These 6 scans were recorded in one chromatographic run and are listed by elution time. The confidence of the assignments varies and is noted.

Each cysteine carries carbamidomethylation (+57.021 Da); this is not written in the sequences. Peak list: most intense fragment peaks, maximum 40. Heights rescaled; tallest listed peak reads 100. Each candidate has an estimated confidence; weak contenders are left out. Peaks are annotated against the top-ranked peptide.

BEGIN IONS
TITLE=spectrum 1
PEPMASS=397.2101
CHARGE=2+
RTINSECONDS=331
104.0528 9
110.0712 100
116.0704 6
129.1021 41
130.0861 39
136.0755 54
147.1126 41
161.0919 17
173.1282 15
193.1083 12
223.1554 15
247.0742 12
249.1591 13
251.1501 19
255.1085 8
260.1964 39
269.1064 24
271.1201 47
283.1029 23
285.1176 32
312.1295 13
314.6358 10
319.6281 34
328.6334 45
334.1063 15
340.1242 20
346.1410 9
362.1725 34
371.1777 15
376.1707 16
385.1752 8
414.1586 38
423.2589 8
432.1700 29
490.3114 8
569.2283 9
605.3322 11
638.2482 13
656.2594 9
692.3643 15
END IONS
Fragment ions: {"y1 +K": 147.1126, "y2 +L": 260.1964, "y5 +DMV": 605.3322, "y6 +S": 692.3643, "y1-H2O": 129.1021, "y1-NH3": 130.0861, "a2": 161.0919, "imm. M": 104.0528}
Proposed peptides: {"TSDMVLK": "fairly confident"}
Chemical formula: C33H60N8O12S; Calculated mass: 792.4051 Da; Mass error: +0.6 ppm; Cleavages seen: 4 of 6; Observed mass: 792.406 Da

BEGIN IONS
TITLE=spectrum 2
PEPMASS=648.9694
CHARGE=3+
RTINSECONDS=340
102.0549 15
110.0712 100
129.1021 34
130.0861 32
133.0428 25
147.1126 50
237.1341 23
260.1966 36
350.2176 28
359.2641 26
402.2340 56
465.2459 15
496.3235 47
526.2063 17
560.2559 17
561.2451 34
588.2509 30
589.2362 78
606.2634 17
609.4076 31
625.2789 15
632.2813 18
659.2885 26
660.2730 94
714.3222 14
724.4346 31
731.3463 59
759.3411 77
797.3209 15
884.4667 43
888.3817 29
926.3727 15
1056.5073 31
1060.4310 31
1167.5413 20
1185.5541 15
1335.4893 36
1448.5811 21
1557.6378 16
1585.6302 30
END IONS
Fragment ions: nothing assigned
Proposed peptides: not identified
Observed mass: 1943.886 Da

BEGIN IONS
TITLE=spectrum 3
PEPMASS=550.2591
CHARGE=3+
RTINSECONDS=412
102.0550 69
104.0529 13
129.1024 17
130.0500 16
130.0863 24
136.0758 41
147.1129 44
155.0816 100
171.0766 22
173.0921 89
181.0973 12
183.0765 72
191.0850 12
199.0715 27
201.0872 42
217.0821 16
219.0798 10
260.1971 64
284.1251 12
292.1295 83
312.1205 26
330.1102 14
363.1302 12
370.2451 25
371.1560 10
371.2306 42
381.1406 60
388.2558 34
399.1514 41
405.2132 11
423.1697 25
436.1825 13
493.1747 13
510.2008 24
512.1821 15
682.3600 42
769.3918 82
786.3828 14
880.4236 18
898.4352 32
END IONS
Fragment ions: nothing assigned
Proposed peptides: not identified
Observed mass: 1647.755 Da

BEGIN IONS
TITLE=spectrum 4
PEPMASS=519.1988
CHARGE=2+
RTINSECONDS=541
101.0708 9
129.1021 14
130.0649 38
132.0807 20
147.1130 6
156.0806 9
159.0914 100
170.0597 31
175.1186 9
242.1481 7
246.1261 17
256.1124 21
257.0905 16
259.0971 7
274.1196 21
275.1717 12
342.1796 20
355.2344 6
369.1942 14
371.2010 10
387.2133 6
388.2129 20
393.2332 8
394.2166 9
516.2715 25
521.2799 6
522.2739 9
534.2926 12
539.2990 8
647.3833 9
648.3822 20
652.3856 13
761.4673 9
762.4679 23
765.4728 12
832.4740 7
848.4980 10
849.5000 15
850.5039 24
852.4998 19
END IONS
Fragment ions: nothing assigned
Proposed peptides: unidentified
Observed mass: 1036.383 Da

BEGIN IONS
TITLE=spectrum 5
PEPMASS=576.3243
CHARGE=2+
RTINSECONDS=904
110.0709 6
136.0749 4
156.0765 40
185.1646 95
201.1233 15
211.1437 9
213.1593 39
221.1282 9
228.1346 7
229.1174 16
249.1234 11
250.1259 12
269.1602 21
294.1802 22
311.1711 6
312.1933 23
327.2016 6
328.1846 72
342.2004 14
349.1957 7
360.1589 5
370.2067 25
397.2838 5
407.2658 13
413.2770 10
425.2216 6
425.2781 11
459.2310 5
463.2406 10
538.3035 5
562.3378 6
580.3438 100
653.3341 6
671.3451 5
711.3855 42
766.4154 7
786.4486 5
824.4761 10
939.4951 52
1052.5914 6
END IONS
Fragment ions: {"y6": 711.3855, "y8 +EV": 939.4951, "y9 +L": 1052.5914, "b2 +VL": 213.1593, "b3 +E": 342.2004, "a2": 185.1646, "imm. H": 110.0709}
Proposed peptides: {"VLEVVNHVDK": "doubtful"}
Observed mass: 1150.634 Da

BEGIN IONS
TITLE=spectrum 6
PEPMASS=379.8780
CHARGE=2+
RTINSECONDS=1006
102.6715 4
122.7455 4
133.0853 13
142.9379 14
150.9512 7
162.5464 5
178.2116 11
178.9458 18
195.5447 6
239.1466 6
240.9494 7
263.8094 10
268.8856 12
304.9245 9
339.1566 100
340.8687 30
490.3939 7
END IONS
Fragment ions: nothing assigned
Proposed peptides: not identified
Observed mass: 757.741 Da

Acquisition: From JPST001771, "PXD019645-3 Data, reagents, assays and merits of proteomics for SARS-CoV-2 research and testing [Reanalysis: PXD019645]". Conditions of this sample: material: cells. Proteolytic enzyme: trypsin. MS instrument: Orbitrap Fusion Lumos.